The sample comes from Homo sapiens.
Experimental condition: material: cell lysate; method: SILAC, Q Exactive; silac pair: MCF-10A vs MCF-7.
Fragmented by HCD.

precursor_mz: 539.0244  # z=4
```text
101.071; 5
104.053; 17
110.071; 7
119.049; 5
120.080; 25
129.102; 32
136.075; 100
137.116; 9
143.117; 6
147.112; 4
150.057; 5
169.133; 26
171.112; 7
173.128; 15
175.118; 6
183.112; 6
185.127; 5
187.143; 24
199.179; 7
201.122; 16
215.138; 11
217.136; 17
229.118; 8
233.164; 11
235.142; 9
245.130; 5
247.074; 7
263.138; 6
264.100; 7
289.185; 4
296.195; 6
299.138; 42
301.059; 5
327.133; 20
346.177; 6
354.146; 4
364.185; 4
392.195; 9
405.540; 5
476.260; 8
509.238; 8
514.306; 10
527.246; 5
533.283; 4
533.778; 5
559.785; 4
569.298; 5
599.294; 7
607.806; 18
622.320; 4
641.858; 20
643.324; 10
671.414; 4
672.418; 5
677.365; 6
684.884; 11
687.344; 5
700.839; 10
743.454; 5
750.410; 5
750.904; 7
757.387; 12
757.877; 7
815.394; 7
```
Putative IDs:
#1 YYVTIIDAPGHRDFIKNM, probability 0.99
Formula: C99H149N25O27S
Theoretical neutral mass: 2152.0775 Da
Precursor error: -4.2 ppm
Share of listed intensity explained: 60%
Bond coverage: 9 of 17
Residues the ladder does not order: V3-T4, P9-I15
Annotation:
```text
101.071; 5 [n/a]
104.053; 17 [immonium M]
110.071; 7 [immonium H]
119.049; 5 [n/a]
120.080; 25 [immonium F]
129.102; 32 [n/a]
136.075; 100 [immonium Y]
137.116; 9 [n/a]
143.117; 6 [n/a]
147.112; 4 [n/a]
150.057; 5 [y(1)+]
169.133; 26 [n/a]
171.112; 7 [n/a]
173.128; 15 [int VT-CO]
175.118; 6 [n/a]
183.112; 6 [int VT-H2O]
185.127; 5 [n/a]
187.143; 24 [int TI-CO]
199.179; 7 [n/a]
201.122; 16 [int VT]
215.138; 11 [int TI]
217.136; 17 [n/a]
229.118; 8 [int ID]
233.164; 11 [n/a]
235.142; 9 [int YV-CO]
245.130; 5 [n/a]
247.074; 7 [y(2)-NH3+]
263.138; 6 [int YV]
264.100; 7 [y(2)+]
289.185; 4 [n/a]
296.195; 6 [n/a]
299.138; 42 [a(2)+]
301.059; 5 [n/a]
327.133; 20 [b(2)+]
346.177; 6 [int YVT-H2O]
354.146; 4 [n/a]
364.185; 4 [int YVT]
392.195; 9 [y(3)+]
405.540; 5 [y(10)+++]
476.260; 8 [n/a]
509.238; 8 [b(4)-H2O+]
514.306; 10 [n/a]
527.246; 5 [b(4)+]
533.283; 4 [n/a]
533.778; 5 [n/a]
559.785; 4 [n/a]
569.298; 5 [n/a]
599.294; 7 [y(10)-NH3++]
607.806; 18 [y(10)++]
622.320; 4 [b(5)-H2O+]
641.858; 20 [n/a]
643.324; 10 [y(11)++]
671.414; 4 [n/a]
672.418; 5 [n/a]
677.365; 6 [n/a]
684.884; 11 [n/a]
687.344; 5 [n/a]
700.839; 10 [y(12)++]
743.454; 5 [n/a]
750.410; 5 [n/a]
750.904; 7 [n/a]
757.387; 12 [y(13)++]
757.877; 7 [n/a]
815.394; 7 [n/a]
```